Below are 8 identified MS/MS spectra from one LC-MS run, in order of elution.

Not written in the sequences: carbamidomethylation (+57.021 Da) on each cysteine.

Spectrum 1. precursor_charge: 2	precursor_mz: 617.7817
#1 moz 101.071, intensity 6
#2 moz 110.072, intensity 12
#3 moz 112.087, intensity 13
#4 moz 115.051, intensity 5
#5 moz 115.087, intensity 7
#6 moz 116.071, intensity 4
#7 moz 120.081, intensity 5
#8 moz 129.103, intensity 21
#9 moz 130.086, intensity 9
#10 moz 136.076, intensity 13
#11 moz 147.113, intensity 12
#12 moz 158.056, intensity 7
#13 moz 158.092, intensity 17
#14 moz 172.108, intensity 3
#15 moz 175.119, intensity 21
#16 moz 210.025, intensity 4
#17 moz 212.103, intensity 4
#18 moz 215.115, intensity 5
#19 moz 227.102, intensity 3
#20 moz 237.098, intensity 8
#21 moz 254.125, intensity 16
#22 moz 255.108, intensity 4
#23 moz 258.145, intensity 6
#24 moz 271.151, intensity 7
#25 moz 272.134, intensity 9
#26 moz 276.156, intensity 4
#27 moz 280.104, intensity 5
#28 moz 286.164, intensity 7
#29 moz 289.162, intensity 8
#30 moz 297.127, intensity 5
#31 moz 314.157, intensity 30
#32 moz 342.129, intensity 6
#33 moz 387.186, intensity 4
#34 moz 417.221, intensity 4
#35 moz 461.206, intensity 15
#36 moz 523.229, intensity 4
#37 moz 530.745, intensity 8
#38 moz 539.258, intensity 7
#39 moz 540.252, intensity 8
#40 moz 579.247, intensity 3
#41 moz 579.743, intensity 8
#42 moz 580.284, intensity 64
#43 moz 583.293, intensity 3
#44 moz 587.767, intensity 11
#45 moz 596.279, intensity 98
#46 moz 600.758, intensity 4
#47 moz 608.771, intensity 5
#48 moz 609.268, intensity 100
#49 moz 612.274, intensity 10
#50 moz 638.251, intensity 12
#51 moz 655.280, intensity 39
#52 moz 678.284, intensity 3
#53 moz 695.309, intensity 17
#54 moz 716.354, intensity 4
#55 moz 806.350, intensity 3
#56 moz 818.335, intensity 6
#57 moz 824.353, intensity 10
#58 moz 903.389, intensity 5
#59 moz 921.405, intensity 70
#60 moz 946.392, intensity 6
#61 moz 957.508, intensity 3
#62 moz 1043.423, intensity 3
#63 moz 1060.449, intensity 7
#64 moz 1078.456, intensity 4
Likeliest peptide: (carb)-NRPEDYQGGR [very high]
Bonds covered: 8 of 9 | Species: Homo sapiens
Peak identities: {"y1": 175.119, "y3": 289.162, "y4": 417.221, "y5": 580.284, "y6": 695.309, "y7": 824.353, "y8": 921.405, "y8^2": 461.206, "y9^2": 539.258, "b1": 158.056, "b2": 314.157, "b4": 540.252, "b5": 655.280, "b9": 1060.449, "y1-NH3": 158.092, "y2-NH3": 215.115, "y3-H2O": 271.151, "y3-NH3": 272.134, "y6-NH3": 678.284, "y7-H2O": 806.350, "y8-H2O": 903.389, "y9-NH3^2": 530.745, "b2-NH3": 297.127, "b4-NH3": 523.229, "b5-NH3": 638.251, "b9-NH3": 1043.423, "a2": 286.164, "precursor-H2O^2": 608.771, "precursor-NH3^2": 609.268, "int(GG)": 115.051, "int(PE)": 227.102, "int(PED)": 342.129, "imm. Q": 101.071, "imm. R-NH3": 112.087, "imm. Y": 136.076}

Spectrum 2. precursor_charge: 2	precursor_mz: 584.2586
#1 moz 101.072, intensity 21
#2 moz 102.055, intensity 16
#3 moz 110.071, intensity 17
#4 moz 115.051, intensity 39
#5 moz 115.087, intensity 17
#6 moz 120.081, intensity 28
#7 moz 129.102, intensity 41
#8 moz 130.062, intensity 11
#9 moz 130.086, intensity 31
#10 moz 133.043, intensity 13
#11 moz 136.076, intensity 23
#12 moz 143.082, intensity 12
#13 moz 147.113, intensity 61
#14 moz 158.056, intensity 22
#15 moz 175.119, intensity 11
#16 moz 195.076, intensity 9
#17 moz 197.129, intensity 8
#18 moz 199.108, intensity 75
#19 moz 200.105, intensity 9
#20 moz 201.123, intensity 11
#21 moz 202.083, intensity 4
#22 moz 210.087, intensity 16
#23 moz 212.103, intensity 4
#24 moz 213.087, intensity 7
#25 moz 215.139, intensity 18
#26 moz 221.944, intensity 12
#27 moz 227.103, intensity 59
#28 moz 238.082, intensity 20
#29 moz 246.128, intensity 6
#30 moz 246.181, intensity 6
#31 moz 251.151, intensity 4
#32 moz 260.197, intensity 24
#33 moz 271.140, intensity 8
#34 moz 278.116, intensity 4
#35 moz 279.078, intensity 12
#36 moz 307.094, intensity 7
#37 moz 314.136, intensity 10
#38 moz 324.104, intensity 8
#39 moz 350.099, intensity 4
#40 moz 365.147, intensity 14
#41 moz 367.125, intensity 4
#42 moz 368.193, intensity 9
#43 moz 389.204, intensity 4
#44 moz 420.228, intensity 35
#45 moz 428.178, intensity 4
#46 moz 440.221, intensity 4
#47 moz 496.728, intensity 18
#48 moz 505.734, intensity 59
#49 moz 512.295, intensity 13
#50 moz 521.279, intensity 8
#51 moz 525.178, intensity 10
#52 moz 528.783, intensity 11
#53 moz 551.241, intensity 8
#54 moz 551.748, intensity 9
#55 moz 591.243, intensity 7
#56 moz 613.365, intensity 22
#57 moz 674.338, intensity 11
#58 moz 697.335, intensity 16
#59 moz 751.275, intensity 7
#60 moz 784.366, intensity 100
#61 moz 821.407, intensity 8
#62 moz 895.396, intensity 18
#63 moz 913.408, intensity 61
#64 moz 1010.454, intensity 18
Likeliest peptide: (carb)-NPESNYCLK [very high]
Bonds covered: 7 of 8
Peak identities: {"y1": 147.113, "y2": 260.197, "y3": 420.228, "y5": 697.335, "y6": 784.366, "y7": 913.408, "y8": 1010.454, "y8^2": 505.734, "b1": 158.056, "y1-H2O": 129.102, "y1-NH3": 130.086, "y7-H2O": 895.396, "y8-H2O^2": 496.728, "b2-NH3": 238.082, "b3-NH3": 367.125, "a1": 130.062, "int(PE-CO)": 199.108, "int(SN)": 202.083, "int(PE)": 227.103, "int(NY)": 278.116, "int(PES)": 314.136, "int(YC)": 324.104, "int(SNY)": 365.147, "int(PESN)": 428.178, "int(SNYC)": 525.178, "int(PESNY)": 591.243, "int(PESNYC)": 751.275, "imm. E": 102.055, "imm. C(cam)": 133.043, "imm. Y": 136.076}

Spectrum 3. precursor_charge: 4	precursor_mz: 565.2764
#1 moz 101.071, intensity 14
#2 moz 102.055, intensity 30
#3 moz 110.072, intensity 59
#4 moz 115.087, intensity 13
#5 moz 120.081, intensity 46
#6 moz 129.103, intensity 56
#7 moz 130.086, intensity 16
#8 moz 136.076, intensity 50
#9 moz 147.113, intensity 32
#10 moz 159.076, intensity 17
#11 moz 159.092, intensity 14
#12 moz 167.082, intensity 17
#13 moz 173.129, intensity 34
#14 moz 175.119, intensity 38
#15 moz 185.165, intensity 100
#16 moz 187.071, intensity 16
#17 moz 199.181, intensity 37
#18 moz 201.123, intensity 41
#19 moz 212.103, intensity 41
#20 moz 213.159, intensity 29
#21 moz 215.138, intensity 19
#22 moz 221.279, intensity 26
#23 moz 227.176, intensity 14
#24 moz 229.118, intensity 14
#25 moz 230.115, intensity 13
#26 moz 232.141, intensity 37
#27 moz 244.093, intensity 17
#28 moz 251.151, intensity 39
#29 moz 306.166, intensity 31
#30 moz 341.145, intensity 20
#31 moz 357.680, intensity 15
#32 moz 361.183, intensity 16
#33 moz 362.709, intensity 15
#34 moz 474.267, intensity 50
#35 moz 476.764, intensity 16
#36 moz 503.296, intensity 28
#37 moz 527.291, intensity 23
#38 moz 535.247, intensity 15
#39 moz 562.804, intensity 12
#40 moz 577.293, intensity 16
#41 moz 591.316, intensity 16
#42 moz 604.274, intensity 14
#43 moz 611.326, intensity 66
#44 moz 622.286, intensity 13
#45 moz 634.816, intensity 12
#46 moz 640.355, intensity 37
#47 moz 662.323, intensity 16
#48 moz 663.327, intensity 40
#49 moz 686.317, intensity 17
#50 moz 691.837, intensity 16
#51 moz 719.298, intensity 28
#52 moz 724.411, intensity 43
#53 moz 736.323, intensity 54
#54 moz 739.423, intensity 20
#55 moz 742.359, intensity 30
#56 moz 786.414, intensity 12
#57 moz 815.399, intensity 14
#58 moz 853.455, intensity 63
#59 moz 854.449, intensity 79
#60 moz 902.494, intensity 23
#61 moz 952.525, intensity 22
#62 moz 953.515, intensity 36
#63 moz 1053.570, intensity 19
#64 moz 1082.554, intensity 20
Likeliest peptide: KGEGYSNPNEGATVEIHLEGR isolated at M+1 [high]
Bonds covered: 14 of 20 | Species: Homo sapiens
Peak identities: {"y1": 175.119, "y2": 232.141, "y3": 361.183, "y4": 474.267, "y5": 611.326, "y5^2": 306.166, "y6": 724.411, "y6^2": 362.709, "y7": 853.455, "y8": 952.525, "y8^2": 476.764, "y9": 1053.570, "y9^2": 527.291, "y10^2": 562.804, "y11^2": 591.316, "b5": 535.247, "b6": 622.286, "b7": 736.323, "b6-H2O": 604.274, "b7-NH3": 719.298, "int(GAT-H2O)": 212.103, "int(GAT)": 230.115, "int(GEG)": 244.093, "int(PNE)": 341.145, "imm. E": 102.055, "imm. H": 110.072, "imm. Y": 136.076}

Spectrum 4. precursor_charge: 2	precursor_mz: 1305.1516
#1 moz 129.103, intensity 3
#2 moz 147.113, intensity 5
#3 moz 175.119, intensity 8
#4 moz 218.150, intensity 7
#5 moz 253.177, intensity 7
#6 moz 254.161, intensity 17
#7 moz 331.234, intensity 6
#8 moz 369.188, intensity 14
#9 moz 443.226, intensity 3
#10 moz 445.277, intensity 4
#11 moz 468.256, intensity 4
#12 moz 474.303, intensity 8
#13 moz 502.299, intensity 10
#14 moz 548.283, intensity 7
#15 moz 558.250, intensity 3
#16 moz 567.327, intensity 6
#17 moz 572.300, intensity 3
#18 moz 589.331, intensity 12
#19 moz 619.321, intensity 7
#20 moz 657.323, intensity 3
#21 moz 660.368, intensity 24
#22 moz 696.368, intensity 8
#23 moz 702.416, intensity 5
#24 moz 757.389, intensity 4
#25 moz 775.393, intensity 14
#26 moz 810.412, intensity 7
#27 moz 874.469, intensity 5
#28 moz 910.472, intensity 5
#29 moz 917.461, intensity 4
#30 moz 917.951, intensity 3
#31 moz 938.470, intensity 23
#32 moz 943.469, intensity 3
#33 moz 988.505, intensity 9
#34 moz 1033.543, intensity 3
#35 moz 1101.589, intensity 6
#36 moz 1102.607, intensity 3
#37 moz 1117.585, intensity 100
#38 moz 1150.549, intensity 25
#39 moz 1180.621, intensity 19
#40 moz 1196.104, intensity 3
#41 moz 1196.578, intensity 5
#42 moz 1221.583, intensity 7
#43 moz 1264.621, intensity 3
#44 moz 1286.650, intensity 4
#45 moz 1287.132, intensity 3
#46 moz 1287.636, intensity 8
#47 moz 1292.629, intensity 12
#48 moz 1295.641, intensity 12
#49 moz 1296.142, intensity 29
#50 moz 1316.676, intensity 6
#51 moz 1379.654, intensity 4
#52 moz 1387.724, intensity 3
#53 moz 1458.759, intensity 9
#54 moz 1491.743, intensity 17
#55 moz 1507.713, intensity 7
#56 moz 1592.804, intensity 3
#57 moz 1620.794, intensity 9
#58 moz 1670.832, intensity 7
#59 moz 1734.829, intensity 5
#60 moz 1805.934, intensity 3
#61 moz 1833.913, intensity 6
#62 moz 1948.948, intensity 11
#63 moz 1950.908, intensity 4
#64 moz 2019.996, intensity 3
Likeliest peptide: RPDVVENQPDAASQLNVDASGNLAK isolated at M+1 [high]
Bonds covered: 22 of 24 | Species: Homo sapiens
Peak identities: {"y1": 147.113, "y2": 218.150, "y3": 331.234, "y4": 445.277, "y5": 502.299, "y6": 589.331, "y7": 660.368, "y8": 775.393, "y9": 874.469, "y10": 988.505, "y11": 1101.589, "y13": 1316.676, "y14": 1387.724, "y15": 1458.759, "y17": 1670.832, "b2": 254.161, "b3": 369.188, "b4": 468.256, "b5": 567.327, "b6": 696.368, "b7": 810.412, "b8": 938.470, "b10": 1150.549, "b11": 1221.583, "b12": 1292.629, "b13": 1379.654, "b14": 1507.713, "b15": 1620.794, "b16": 1734.829, "b17": 1833.913, "b17^2": 917.461, "b18": 1948.948, "y1-H2O": 129.103, "y6-NH3": 572.300, "y8-H2O": 757.389, "a8": 910.472, "a12": 1264.621, "a15": 1592.804, "precursor-H2O^2": 1295.641, "precursor-NH3^2": 1296.142, "int(SQLN)": 443.226}

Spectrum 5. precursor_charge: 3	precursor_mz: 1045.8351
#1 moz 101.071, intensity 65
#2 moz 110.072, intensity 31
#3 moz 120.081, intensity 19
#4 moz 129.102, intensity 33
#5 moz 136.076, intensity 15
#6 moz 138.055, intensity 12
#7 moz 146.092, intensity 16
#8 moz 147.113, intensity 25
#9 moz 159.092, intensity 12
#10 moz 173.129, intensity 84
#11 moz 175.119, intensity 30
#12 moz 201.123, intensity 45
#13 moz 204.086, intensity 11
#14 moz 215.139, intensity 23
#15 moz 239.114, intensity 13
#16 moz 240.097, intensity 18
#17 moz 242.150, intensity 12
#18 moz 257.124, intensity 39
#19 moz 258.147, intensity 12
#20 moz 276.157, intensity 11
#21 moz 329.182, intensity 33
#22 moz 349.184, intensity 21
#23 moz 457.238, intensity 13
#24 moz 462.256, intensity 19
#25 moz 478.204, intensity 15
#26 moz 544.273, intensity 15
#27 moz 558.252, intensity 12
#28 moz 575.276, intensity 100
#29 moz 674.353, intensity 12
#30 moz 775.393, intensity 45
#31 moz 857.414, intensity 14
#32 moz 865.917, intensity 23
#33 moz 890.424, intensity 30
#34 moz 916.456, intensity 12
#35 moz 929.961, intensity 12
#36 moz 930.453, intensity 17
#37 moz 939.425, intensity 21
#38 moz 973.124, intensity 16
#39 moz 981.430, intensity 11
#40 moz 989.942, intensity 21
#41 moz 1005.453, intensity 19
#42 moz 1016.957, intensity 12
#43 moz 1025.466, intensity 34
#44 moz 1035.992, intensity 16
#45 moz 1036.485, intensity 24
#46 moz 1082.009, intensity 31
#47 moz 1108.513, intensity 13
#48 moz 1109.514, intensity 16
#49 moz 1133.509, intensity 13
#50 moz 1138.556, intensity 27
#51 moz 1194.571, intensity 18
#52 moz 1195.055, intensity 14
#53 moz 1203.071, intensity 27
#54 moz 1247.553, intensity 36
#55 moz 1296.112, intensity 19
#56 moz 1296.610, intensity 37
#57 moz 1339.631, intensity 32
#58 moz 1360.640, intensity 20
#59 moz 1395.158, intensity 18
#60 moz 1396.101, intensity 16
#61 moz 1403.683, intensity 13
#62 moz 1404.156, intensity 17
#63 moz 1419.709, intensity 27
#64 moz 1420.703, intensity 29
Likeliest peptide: SLQQSWELLATHENHLNQDDTVPESSR isolated at M+1 [high]
Bonds covered: 20 of 26 | Species: Homo sapiens
Peak identities: {"y1": 175.119, "y3": 349.184, "y5": 575.276, "y6": 674.353, "y7": 775.393, "y8": 890.424, "y9": 1005.453, "y10": 1133.509, "y11": 1247.553, "y12": 1360.640, "y16^2": 939.425, "y17^2": 989.942, "y18^2": 1025.466, "y19^2": 1082.009, "y20^2": 1138.556, "y21^2": 1203.071, "y22^2": 1296.112, "y23^2": 1339.631, "b2": 201.123, "b3": 329.182, "b4": 457.238, "b5": 544.273, "y5-NH3": 558.252, "y17-NH3^2": 981.430, "y18-NH3^2": 1016.957, "y21-NH3^2": 1194.571, "y24-NH3^2": 1395.158, "a2": 173.129, "int(TH)": 239.114, "int(LQ)": 242.150, "int(QQ)": 257.124, "imm. Q": 101.071, "imm. H": 110.072, "imm. W": 159.092, "y22^2 13C": 1296.610}

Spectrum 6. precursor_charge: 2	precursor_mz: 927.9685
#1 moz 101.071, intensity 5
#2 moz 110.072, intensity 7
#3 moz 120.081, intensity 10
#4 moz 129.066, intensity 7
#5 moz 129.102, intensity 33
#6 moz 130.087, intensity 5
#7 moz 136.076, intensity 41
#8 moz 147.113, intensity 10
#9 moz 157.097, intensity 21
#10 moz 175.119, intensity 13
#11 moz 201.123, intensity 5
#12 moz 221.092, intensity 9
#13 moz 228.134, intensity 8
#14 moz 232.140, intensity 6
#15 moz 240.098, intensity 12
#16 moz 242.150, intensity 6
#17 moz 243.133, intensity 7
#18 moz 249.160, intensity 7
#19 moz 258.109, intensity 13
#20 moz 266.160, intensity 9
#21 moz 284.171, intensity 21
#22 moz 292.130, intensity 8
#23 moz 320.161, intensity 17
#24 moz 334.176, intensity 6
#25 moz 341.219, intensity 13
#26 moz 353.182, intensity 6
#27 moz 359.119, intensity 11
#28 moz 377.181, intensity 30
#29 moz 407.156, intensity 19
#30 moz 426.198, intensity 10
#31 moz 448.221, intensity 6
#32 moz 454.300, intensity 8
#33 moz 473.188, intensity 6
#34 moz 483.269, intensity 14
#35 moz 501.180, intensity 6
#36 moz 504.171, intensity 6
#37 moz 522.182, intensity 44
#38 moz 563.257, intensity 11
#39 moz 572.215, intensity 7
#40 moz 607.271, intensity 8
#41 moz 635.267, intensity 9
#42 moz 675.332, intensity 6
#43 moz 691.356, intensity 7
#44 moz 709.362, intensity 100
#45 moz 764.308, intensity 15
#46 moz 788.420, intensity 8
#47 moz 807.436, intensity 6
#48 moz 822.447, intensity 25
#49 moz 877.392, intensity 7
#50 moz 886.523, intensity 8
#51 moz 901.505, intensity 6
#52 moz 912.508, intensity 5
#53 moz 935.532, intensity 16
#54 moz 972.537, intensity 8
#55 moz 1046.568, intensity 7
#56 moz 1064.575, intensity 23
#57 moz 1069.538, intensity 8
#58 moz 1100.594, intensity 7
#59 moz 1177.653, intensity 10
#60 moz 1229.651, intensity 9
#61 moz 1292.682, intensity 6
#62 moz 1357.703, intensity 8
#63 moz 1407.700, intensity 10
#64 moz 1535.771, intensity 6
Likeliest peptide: (carb)-IYGADDIELLPEAQHK [very high]
Bonds covered: 13 of 15 | Species: Homo sapiens
Peak identities: {"y1": 147.113, "y2": 284.171, "y4": 483.269, "y6": 709.362, "y7": 822.447, "y8": 935.532, "y9": 1064.575, "y10": 1177.653, "y11": 1292.682, "y12": 1407.700, "y14": 1535.771, "b1": 157.097, "b2": 320.161, "b3": 377.181, "b4": 448.221, "y1-NH3": 130.087, "y2-H2O": 266.160, "y6-H2O": 691.356, "y9-H2O": 1046.568, "a1": 129.102, "int(GA)": 129.066, "int(YG)": 221.092, "int(IE)": 243.133, "int(YGA)": 292.130, "int(GADD)": 359.119, "int(YGAD)": 407.156, "int(PEAQ)": 426.198, "int(DDIE)": 473.188, "int(PEAQH)": 563.257, "imm. Q": 101.071, "imm. H": 110.072, "imm. Y": 136.076}

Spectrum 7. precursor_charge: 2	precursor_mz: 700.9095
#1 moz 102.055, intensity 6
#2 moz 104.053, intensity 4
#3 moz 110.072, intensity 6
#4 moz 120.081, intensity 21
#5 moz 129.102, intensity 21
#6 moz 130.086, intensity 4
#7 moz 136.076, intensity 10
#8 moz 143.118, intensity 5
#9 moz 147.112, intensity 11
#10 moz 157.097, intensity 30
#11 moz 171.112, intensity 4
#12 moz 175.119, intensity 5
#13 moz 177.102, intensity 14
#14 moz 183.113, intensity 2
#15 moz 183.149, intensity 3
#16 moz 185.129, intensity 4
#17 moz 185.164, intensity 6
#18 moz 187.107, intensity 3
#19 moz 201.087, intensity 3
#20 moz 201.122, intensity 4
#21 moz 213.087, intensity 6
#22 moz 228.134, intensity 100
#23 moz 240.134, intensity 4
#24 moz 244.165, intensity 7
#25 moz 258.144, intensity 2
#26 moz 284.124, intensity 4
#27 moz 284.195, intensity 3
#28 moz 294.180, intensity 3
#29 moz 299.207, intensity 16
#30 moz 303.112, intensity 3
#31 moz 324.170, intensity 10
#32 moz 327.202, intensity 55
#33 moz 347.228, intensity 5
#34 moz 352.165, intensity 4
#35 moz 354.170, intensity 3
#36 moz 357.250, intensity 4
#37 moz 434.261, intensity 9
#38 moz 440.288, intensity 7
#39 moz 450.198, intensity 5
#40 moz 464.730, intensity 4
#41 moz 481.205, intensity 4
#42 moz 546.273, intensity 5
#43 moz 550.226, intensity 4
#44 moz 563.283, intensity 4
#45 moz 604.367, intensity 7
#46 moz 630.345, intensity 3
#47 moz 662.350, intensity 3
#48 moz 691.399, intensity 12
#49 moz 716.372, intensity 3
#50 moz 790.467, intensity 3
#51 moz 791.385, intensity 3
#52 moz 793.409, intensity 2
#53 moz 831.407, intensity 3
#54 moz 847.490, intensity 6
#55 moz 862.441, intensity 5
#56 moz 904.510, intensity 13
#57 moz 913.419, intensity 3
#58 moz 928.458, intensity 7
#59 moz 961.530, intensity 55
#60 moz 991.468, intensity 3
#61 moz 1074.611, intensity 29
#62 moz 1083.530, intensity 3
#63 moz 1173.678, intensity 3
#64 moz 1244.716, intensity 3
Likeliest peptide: (carb)-IAVIGGGVSGLSSIK [very high]
Bonds covered: 12 of 14 | Species: Homo sapiens
Peak identities: {"y1": 147.112, "y3": 347.228, "y4": 434.261, "y6": 604.367, "y7": 691.399, "y8": 790.467, "y9": 847.490, "y10": 904.510, "y11": 961.530, "y12": 1074.611, "y13": 1173.678, "y14": 1244.716, "b1": 157.097, "b2": 228.134, "b3": 327.202, "b4": 440.288, "y1-NH3": 130.086, "a1": 129.102, "a3": 299.207, "int(AV-CO)": 143.118, "int(AV)": 171.112, "int(LS-H2O)": 183.113, "int(VS)": 187.107, "int(LS)": 201.122, "int(SGL-H2O)": 240.134, "int(SGL)": 258.144, "int(AVI)": 284.195}

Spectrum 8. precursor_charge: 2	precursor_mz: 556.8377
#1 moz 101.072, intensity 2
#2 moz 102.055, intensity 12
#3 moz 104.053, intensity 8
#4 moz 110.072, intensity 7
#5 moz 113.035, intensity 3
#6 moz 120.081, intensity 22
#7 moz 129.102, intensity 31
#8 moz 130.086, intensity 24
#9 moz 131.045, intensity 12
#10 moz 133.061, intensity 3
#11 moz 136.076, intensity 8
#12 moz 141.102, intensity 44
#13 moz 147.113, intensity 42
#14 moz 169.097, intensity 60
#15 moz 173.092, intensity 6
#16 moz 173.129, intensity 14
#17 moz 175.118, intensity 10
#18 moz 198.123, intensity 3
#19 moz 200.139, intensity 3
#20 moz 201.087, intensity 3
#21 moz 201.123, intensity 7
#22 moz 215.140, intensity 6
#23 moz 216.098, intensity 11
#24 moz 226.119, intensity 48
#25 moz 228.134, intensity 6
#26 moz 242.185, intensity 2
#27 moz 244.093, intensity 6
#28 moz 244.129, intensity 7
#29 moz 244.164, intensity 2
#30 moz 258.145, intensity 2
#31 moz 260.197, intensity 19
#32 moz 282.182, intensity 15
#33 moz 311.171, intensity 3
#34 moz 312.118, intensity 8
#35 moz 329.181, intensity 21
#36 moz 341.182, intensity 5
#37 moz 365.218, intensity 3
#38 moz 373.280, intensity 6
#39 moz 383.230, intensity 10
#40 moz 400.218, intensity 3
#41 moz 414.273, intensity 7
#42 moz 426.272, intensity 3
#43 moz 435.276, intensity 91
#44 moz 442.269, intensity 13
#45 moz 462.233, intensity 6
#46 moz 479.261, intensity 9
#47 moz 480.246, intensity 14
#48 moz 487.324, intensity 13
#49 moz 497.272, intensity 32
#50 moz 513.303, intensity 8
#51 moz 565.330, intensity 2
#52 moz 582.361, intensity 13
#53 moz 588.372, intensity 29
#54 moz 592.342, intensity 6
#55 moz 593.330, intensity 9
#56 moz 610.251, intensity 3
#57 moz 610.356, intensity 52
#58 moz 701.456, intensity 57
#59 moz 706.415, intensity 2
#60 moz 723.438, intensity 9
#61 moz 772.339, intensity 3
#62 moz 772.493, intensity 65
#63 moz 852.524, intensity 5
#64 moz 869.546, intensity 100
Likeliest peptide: (carb)-SLPALTNIIK [very high]
Bonds covered: 9 of 9 | Species: Homo sapiens
Peak identities: {"y1": 147.113, "y2": 260.197, "y3": 373.280, "y4": 487.324, "y5": 588.372, "y6": 701.456, "y7": 772.493, "y8": 869.546, "y8^2": 435.276, "b1": 131.045, "b2": 244.129, "b3": 341.182, "y1-H2O": 129.102, "y1-NH3": 130.086, "y2-H2O": 242.185, "y8-NH3": 852.524, "y8-H2O^2": 426.272, "b2-H2O": 226.119, "int(PA-CO)": 141.102, "int(PA)": 169.097, "int(NI-CO)": 200.139, "int(LT)": 215.140, "int(TN)": 216.098, "int(NI)": 228.134, "int(LPA)": 282.182, "int(LTN-H2O)": 311.171, "int(LTN)": 329.181, "int(PALT)": 383.230, "int(ALTN)": 400.218, "int(LTNI)": 442.269, "int(PALTN)": 497.272, "int(PALTNI)": 610.356}

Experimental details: This sample is of Homo sapiens origin. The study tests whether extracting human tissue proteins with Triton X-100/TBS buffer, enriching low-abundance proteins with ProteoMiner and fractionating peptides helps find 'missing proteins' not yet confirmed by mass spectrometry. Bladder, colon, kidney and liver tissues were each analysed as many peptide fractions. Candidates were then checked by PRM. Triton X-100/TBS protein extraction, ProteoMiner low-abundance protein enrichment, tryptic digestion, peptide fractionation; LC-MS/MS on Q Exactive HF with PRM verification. Proteins were digested with trypsin. Fragmentation was carried out by HCD.